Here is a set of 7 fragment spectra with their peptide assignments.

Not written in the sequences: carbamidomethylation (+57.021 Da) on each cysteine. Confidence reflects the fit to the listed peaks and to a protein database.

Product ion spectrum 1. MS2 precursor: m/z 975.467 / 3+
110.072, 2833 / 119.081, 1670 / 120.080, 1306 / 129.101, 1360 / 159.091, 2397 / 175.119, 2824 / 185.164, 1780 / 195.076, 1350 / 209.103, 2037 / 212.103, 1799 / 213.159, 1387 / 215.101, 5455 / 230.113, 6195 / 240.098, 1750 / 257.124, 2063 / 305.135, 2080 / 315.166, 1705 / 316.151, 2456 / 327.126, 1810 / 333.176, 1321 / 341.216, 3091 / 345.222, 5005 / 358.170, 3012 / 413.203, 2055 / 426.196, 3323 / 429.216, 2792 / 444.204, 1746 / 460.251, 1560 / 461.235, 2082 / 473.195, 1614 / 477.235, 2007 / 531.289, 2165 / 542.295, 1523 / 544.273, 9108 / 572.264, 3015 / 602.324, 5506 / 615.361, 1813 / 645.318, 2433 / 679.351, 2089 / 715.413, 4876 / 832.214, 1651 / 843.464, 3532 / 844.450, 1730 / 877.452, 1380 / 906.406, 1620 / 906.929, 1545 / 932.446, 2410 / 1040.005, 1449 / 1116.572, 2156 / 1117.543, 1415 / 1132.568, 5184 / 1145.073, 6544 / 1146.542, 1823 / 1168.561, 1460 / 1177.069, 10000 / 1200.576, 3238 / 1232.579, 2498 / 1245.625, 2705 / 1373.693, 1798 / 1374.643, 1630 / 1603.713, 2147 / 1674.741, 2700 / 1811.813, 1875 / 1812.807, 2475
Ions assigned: 175.119 is y1 +R, 345.222 is y3 +AV, 460.251 is y4 +D, 531.289 is y5 +A, 602.324 is y6 +A, 715.413 is y7 +L, 843.464 is y8 +Q, 1116.572 is y10 +SW, 1245.625 is y11 +E, 1374.643 is y12 +E, 1603.713 is y14 +ND, 1674.741 is y15 +A, 1811.813 is y16 +H, 906.406 is y16++, 1177.069 is y21++, 215.101 is b2 +VD, 316.151 is b3 +T, 444.204 is b4 +Q, 572.264 is b5 +Q, 1168.561 is y21-NH3++, 1232.579 is y22-NH3++, 426.196 is b4-H2O, 544.273 is a5, 209.103 is internal-HA, 212.103 is internal-TQ-H2O, 230.113 is internal-TQ, 257.124 is internal-QQ, 358.170 is internal-TQQ, 429.216 is internal-PLAM(ox), 473.195 is internal-DTQQ, 542.295 is internal-PLAM(ox)I, 110.072 is imm. H, 159.091 is imm. W, 1812.807 is y16 isotope
Best candidate: VDTQQPLAM(ox)IHANDEESWQLAADAVR
ID confidence: confident, 99%
Mods: oxidation on M9 | Calculated monoisotopic mass: 2923.3770 Da | Bonds covered: 17 of 25 | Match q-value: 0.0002

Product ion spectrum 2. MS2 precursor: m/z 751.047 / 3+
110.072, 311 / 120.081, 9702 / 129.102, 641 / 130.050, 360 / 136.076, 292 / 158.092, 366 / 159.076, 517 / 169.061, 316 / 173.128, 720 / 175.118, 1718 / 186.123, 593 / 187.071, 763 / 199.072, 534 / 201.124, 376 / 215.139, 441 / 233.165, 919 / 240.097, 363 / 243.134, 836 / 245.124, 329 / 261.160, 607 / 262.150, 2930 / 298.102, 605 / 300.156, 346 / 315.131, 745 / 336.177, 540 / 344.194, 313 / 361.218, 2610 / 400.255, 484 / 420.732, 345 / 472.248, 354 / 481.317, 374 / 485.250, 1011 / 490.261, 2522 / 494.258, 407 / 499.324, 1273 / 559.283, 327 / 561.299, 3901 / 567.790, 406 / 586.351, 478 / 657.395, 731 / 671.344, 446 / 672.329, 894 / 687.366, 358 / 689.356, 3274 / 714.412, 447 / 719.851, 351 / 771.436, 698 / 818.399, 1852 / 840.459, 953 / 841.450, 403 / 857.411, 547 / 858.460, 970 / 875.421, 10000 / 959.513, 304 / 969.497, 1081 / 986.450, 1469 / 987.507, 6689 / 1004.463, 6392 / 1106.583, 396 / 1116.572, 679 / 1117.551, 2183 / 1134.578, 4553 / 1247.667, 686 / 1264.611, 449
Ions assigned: 175.118 is y1 +R, 262.150 is y2 +S, 361.218 is y3 +V, 490.261 is y4 +E, 561.299 is y5 +A, 689.356 is y6 +Q, 818.399 is y7 +E, 875.421 is y8 +G, 1004.463 is y9 +E, 1117.551 is y10 +L, 559.283 is y10++, 1264.611 is y11 +F, 186.123 is b2 +KG, 400.255 is b4 +TI, 499.324 is b5 +V, 586.351 is b6 +S, 657.395 is b7 +A, 714.412 is b8 +G, 771.436 is b9 +G, 858.460 is b10 +S, 987.507 is b11 +E, 494.258 is b11++, 1134.578 is b12 +F, 567.790 is b12++, 1247.667 is b13 +L, 158.092 is y1-NH3, 245.124 is y2-NH3, 344.194 is y3-NH3, 472.248 is y4-H2O, 671.344 is y6-H2O, 672.329 is y6-NH3, 336.177 is y6-H2O++, 857.411 is y8-H2O, 986.450 is y9-H2O, 481.317 is b5-H2O, 840.459 is b10-H2O, 420.732 is b10-H2O++, 969.497 is b11-H2O, 485.250 is b11-H2O++, 1116.572 is b12-H2O, 959.513 is a11, 1106.583 is a12, 159.076 is internal-GT, 169.061 is internal-EG-H2O, 187.071 is internal-EG, 215.139 is internal-TI, 233.165 is internal-FL-CO, 243.134 is internal-LE, 261.160 is internal-FL, 300.156 is internal-LEG, 315.131 is internal-GEQ, 120.081 is imm. F
Best candidate: KGTIVSAGGSEFLEGEQAEVSR
ID confidence: confident, 99%
Mods: none | Calculated monoisotopic mass: 2250.1128 Da | Bonds covered: 19 of 21 | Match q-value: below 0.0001

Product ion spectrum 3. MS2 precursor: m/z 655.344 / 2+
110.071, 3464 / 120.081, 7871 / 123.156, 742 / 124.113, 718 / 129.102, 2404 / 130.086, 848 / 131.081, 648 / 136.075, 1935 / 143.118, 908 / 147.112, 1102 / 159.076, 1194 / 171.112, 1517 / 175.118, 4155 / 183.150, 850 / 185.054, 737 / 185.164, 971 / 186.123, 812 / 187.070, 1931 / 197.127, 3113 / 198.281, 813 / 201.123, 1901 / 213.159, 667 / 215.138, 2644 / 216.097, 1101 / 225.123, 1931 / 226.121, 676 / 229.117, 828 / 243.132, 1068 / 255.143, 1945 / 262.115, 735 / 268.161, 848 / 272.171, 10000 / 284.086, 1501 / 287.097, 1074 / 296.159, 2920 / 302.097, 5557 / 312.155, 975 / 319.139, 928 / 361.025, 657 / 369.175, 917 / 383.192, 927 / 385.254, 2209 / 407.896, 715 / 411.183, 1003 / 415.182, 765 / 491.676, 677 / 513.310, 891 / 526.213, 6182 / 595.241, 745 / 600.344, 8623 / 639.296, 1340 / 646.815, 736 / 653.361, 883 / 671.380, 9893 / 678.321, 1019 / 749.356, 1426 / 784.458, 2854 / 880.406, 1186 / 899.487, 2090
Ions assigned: 175.118 is y1 +R, 272.171 is y2 +P, 385.254 is y3 +I, 513.310 is y4 +Q, 600.344 is y5 +S, 671.380 is y6 +A, 784.458 is y7 +L, 899.487 is y8 +D, 225.123 is b2 +(pyro)-QI, 296.159 is b3 +A, 411.183 is b4 +D, 526.213 is b5 +D, 639.296 is b6 +L, 255.143 is y2-NH3, 197.127 is a2, 268.161 is a3, 383.192 is a4, 131.081 is internal-AS-CO, 159.076 is internal-AS, 187.070 is internal-AD, 201.123 is internal-DL-CO, 216.097 is internal-SQ, 229.117 is internal-DL, 302.097 is internal-ADD, 415.182 is internal-IADD
Best candidate: (pyro)-QIADDLASQIPR
ID confidence: confident, 99%
Mods: cyclisation to pyroglutamate on the N-terminus | Calculated monoisotopic mass: 1308.6674 Da | Bonds covered: 10 of 11 | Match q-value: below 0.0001

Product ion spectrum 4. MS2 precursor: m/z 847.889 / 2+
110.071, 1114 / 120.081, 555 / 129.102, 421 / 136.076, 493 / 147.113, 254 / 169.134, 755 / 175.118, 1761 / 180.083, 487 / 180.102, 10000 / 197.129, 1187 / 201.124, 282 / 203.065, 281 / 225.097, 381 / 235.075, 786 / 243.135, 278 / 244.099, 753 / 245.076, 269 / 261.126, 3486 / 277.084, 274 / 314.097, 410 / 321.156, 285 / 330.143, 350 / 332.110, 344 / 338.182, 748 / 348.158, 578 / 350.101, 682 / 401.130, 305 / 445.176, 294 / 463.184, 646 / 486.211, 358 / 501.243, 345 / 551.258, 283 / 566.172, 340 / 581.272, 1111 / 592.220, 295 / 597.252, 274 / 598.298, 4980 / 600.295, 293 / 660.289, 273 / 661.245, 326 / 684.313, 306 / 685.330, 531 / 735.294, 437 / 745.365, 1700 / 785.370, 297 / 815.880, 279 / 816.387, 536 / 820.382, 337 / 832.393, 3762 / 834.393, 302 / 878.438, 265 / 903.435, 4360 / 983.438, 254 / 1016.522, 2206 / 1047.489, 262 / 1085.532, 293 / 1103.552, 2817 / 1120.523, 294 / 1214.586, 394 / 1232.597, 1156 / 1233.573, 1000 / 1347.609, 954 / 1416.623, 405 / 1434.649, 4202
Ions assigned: 175.118 is y1 +R, 338.182 is y2 +Y, 501.243 is y3 +Y, 598.298 is y4 +P, 745.365 is y5 +F, 832.393 is y6 +S, 903.435 is y7 +A, 1016.522 is y8 +L, 1103.552 is y9 +S, 1232.597 is y10 +E, 1347.609 is y11 +D, 1434.649 is y12 +S, 261.126 is b2 +LM(ox), 348.158 is b3 +S, 463.184 is b4 +D, 592.220 is b5 +E, 321.156 is y2-NH3, 581.272 is y4-NH3, 1085.532 is y9-H2O, 1214.586 is y10-H2O, 1416.623 is y12-H2O, 197.129 is b2-CH4SO, 330.143 is b3-H2O, 445.176 is b4-H2O, 661.245 is b6-H2O, 201.124 is internal-SL, 203.065 is internal-SD, 235.075 is internal-M(ox)S, 245.076 is internal-DE, 314.097 is internal-SDE-H2O, 332.110 is internal-SDE, 350.101 is internal-M(ox)SD, 120.081 is imm. F, 136.076 is imm. Y
Best candidate: LM(ox)SDESLASFPYYR
ID confidence: confident, 99%
Mods: oxidation on M2 | Calculated monoisotopic mass: 1693.7658 Da | Bonds covered: 12 of 13 | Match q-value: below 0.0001

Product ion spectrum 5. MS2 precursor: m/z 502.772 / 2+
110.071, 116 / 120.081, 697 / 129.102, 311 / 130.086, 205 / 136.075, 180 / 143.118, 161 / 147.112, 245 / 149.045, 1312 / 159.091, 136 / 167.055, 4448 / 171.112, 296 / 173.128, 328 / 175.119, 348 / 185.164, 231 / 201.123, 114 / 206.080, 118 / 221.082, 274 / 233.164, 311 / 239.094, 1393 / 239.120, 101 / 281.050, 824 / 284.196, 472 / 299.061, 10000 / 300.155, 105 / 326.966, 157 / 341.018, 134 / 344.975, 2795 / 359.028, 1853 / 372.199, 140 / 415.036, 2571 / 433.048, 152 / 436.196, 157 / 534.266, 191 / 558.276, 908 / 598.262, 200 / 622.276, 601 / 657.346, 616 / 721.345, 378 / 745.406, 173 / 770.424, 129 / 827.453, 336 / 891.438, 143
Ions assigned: 175.119 is y1 +R, 436.196 is y3 +NM(ox), 622.276 is y4 +W, 721.345 is y5 +V, 171.112 is b2 +LG, 284.196 is b3 +L, 372.199 is y3-CH4SO, 558.276 is y4-CH4SO, 657.346 is y5-CH4SO, 770.424 is y6-CH4SO, 827.453 is y7-CH4SO, 143.118 is a2, 159.091 is imm. W
Best candidate: LGLVWNM(ox)R
ID confidence: fairly confident, 90%
Mods: oxidation on M7 | Calculated monoisotopic mass: 1003.5273 Da | Bonds covered: 5 of 7 | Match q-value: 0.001

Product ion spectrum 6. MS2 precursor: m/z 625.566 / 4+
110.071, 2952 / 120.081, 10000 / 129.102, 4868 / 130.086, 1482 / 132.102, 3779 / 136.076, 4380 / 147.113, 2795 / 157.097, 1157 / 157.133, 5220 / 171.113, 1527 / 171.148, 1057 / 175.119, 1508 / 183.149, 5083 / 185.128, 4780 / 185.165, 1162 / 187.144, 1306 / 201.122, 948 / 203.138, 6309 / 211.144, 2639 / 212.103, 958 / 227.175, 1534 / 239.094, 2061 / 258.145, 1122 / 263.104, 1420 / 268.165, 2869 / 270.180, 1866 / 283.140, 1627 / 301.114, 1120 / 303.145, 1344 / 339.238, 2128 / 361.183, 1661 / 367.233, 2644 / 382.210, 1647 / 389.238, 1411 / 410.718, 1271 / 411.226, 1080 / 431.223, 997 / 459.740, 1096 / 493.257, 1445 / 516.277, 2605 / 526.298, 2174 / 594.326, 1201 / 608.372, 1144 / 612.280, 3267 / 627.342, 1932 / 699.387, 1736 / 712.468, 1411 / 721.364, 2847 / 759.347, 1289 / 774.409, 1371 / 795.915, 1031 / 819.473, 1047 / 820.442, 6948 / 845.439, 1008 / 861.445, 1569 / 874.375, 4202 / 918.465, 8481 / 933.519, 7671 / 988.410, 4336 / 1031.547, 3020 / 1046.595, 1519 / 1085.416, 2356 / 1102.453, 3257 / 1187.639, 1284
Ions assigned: 147.113 is y1 +K, 389.238 is y3 +LE, 526.298 is y4 +H, 627.342 is y5 +T, 774.409 is y6 +F, 861.445 is y7 +S, 431.223 is y7++, 918.465 is y8 +G, 459.740 is y8++, 1031.547 is y9 +I, 516.277 is y9++, 1187.639 is y11 +GV, 594.326 is y11++, 699.387 is y13++ +PL, 612.280 is b4, 759.347 is b5 +F, 874.375 is b6 +D, 988.410 is b7 +N, 1102.453 is b8 +N, 129.102 is y1-H2O, 130.086 is y1-NH3, 258.145 is y2-H2O, 303.145 is b2-NH3, 1085.416 is b8-NH3, 157.097 is internal-GV, 171.113 is internal-LG, 183.149 is internal-PL-CO, 211.144 is internal-PL, 212.103 is internal-NP, 263.104 is internal-FD, 268.165 is internal-PLG, 270.180 is internal-LGV, 367.233 is internal-PLGV, 382.210 is internal-NPLG, 110.071 is imm. H, 120.081 is imm. F, 136.076 is imm. Y
Best candidate: YRYEFDNNPLGVIGSFTHLEK
ID confidence: confident, 99%
Mods: none | Calculated monoisotopic mass: 2498.2230 Da | Bonds covered: 14 of 20 | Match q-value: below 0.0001

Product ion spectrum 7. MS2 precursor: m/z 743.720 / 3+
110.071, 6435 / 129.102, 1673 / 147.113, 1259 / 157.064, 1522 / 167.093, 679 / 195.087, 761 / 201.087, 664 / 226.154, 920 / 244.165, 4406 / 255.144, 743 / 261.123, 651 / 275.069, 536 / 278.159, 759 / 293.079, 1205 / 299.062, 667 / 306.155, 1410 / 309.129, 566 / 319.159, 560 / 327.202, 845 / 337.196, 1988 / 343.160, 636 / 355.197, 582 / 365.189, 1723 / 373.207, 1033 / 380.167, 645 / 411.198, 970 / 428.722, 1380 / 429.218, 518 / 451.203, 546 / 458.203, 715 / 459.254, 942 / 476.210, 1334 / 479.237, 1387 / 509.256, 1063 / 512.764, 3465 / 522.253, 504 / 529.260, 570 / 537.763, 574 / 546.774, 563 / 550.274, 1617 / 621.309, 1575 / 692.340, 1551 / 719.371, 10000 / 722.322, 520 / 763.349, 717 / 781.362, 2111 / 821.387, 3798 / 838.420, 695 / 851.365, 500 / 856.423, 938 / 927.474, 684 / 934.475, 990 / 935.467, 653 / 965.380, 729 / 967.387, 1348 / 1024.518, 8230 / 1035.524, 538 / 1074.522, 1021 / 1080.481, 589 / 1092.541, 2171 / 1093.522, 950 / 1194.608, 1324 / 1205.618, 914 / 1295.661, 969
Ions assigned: 147.113 is y1 +K, 244.165 is y2 +P, 459.254 is y4 +SQ, 719.371 is y6 +PY, 856.423 is y7 +H, 428.722 is y7++, 927.474 is y8 +A, 1024.518 is y9 +P, 512.764 is y9++, 1194.608 is y11 +GL, 1295.661 is y12 +T, 365.189 is b4, 479.237 is b5 +N, 550.274 is b6 +A, 621.309 is b7 +A, 692.340 is b8 +A, 821.387 is b9 +E, 411.198 is b9++, 934.475 is b10 +L, 1035.524 is b11 +T, 1092.541 is b12 +G, 546.774 is b12++, 1205.618 is b13 +L, 129.102 is y1-H2O, 226.154 is y2-H2O, 355.197 is y3-NH3, 838.420 is y7-H2O, 509.256 is b11-H2O++, 1074.522 is b12-H2O, 537.763 is b12-H2O++, 337.196 is a4, 167.093 is internal-GH-CO, 195.087 is internal-GH, 201.087 is internal-AE, 261.123 is internal-PY, 306.155 is internal-PAH, 309.129 is internal-GHN, 343.160 is internal-AAAE, 380.167 is internal-AGHN, 476.210 is internal-PYSQ, 110.071 is imm. H
Best candidate: VAGHNAAAELTGLPAHPYSQPK
ID confidence: confident, 99%
Mods: none | Calculated monoisotopic mass: 2228.1338 Da | Bonds covered: 16 of 21 | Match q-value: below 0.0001

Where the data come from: Proteins were subjected to digestion with trypsin. The instrument in this experiment was Q Exactive; ions were fragmented by HCD.